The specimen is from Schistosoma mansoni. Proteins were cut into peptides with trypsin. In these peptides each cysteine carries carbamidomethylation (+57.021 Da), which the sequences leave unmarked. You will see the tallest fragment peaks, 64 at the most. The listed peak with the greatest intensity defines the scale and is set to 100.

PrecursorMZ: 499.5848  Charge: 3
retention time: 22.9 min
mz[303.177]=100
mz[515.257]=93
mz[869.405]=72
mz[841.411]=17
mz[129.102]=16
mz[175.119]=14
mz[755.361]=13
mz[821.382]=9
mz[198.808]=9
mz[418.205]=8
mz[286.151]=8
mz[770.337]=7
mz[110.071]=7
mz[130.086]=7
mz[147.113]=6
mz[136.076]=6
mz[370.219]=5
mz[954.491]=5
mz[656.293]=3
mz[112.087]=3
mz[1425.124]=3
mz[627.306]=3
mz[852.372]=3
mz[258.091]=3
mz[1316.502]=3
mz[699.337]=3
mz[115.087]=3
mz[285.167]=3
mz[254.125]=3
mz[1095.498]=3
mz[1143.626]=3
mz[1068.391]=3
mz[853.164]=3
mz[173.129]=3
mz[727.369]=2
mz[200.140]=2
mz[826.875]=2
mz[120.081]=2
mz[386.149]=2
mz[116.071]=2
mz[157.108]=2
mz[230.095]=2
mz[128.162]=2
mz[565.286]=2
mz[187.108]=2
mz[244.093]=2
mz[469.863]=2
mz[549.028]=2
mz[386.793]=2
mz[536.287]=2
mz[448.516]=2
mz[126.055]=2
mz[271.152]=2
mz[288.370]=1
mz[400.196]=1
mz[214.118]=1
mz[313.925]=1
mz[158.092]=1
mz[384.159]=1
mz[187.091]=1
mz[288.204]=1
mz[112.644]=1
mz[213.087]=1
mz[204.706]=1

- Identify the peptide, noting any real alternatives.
  VNRPCQNIPDQR
ID confidence: confident, 99%

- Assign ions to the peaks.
  y2 (303.177) | y4 (515.257) | b7 (869.405) | a7 (841.411) | y1 (175.119) | b6 (755.361) | y3 (418.205) | y2-NH3 (286.151) | b3 (370.219) | immonium R-NH3 (112.087) | b5 (627.306) | b7-NH3 (852.372) | int. PC (258.091) | y11++ (699.337) | y2-H2O (285.167) | a6 (727.369) | int. PCQ (386.149) | y1-H2O (157.108) | int. PC-CO (230.095) | int. DQ (244.093) | int. NR (271.152) | y3-H2O (400.196) | b2 (214.118) | y1-NH3 (158.092) | int. PD (213.087)